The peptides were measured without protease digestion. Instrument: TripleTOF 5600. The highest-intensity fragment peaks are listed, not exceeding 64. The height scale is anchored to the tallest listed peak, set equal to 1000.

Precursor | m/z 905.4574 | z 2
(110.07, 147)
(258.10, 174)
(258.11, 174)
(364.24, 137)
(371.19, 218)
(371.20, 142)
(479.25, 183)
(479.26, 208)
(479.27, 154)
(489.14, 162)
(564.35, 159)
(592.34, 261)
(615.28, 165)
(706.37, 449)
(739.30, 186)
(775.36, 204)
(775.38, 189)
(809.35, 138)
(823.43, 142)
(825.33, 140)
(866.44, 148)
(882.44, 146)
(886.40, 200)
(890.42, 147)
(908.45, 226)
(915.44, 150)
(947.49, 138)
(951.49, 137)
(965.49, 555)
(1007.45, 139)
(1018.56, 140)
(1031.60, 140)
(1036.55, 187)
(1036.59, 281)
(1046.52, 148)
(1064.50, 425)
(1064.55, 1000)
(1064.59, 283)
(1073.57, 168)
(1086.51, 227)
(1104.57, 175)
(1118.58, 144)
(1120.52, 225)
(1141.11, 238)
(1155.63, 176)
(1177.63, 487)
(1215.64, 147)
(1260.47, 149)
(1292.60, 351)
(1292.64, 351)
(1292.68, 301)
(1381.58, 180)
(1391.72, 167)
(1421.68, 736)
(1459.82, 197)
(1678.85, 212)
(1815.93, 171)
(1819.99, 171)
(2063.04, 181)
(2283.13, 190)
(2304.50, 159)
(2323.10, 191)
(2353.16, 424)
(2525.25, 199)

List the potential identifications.
ILHDINSDGVLDEQEL, probability 0.99

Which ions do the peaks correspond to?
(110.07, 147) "imm. H"
(258.10, 174) "?"
(258.11, 174) "?"
(364.24, 137) "b3"
(371.19, 218) "y3-H2O"
(371.20, 142) "?"
(479.25, 183) "?"
(479.26, 208) "b4"
(479.27, 154) "?"
(489.14, 162) "?"
(564.35, 159) "a5"
(592.34, 261) "b5"
(615.28, 165) "y5-H2O"
(706.37, 449) "b6"
(739.30, 186) "?"
(775.36, 204) "?"
(775.38, 189) "b14++"
(809.35, 138) "?"
(823.43, 142) "?"
(825.33, 140) "?"
(866.44, 148) "?"
(882.44, 146) "?"
(886.40, 200) "?"
(890.42, 147) "b8-H2O"
(908.45, 226) "b8"
(915.44, 150) "?"
(947.49, 138) "b9-H2O"
(951.49, 137) "?"
(965.49, 555) "b9"
(1007.45, 139) "?"
(1018.56, 140) "?"
(1031.60, 140) "?"
(1036.55, 187) "a10"
(1036.59, 281) "?"
(1046.52, 148) "b10-H2O"
(1064.50, 425) "?"
(1064.55, 1000) "b10"
(1064.59, 283) "?"
(1073.57, 168) "?"
(1086.51, 227) "y10-H2O"
(1104.57, 175) "?"
(1118.58, 144) "?"
(1120.52, 225) "?"
(1141.11, 238) "?"
(1155.63, 176) "?"
(1177.63, 487) "b11"
(1215.64, 147) "?"
(1260.47, 149) "?"
(1292.60, 351) "?"
(1292.64, 351) "b12"
(1292.68, 301) "?"
(1381.58, 180) "?"
(1391.72, 167) "?"
(1421.68, 736) "b13"
(1459.82, 197) "?"
(1678.85, 212) "b15"
(1815.93, 171) "?"
(1819.99, 171) "?"
(2063.04, 181) "?"
(2283.13, 190) "?"
(2304.50, 159) "?"
(2323.10, 191) "?"
(2353.16, 424) "?"
(2525.25, 199) "?"

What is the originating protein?
Nucleobindin-1 (NUCB1, Q02818), residues 250 to 265.